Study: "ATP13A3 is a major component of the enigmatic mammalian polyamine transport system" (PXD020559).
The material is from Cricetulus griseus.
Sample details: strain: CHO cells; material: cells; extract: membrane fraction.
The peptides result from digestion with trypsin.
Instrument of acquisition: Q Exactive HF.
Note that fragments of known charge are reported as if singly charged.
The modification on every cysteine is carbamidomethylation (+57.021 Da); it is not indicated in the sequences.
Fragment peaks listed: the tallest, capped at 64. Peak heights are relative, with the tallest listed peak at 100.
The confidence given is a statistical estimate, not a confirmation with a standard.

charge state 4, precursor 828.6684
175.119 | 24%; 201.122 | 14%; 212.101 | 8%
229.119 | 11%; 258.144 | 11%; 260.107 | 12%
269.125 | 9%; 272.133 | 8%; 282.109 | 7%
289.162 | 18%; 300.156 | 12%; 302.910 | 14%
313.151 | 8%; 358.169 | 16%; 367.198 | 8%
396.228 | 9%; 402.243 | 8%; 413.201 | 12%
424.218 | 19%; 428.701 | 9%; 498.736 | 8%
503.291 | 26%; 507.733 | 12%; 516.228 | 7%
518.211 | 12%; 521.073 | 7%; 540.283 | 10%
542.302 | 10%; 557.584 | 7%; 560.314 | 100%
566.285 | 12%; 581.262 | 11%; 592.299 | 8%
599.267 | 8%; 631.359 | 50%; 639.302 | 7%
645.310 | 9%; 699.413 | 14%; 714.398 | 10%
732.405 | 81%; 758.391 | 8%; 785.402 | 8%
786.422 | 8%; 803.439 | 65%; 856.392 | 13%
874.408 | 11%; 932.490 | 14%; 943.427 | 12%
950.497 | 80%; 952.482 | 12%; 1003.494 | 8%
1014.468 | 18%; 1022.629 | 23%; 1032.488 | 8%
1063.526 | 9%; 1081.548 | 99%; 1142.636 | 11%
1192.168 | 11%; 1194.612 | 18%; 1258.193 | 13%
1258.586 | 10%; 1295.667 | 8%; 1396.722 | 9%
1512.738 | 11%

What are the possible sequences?
1) GTQACITAASAVSGIIADLDTTIMFATAGTLNR (0.99)

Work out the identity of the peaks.
y1 at 175.119, internal-DL-CO at 201.122, internal-DL at 229.119, internal-SAV at 258.144, b3-H2O at 269.125, y2-NH3 at 272.133, y2 at 289.162, internal-IAD at 300.156, b4 at 358.169, y3 at 402.243, y4 at 503.291, b5 at 518.211, y5-H2O at 542.302, y5 at 560.314, y6 at 631.359, y7-H2O at 714.398, y7 at 732.405, y8-NH3 at 786.422, y8 at 803.439, b9-H2O at 856.392, b9 at 874.408, y9-H2O at 932.490, b10-H2O at 943.427, y9 at 950.497, b11-H2O at 1014.468, b11 at 1032.488, y10-H2O at 1063.526, y10 at 1081.548, y11 at 1194.612, b14-NH3 at 1258.586, y12 at 1295.667, y13 at 1396.722

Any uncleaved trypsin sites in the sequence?
None were missed.

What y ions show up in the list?
y1, y2, y3, y4, y5, y6, y7, y8, y9, y10, y11, y12 and y13.

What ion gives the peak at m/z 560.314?
The peak at m/z 560.314 is the ion y5, which here means the last 5 residues (GTLNR), charge 1+.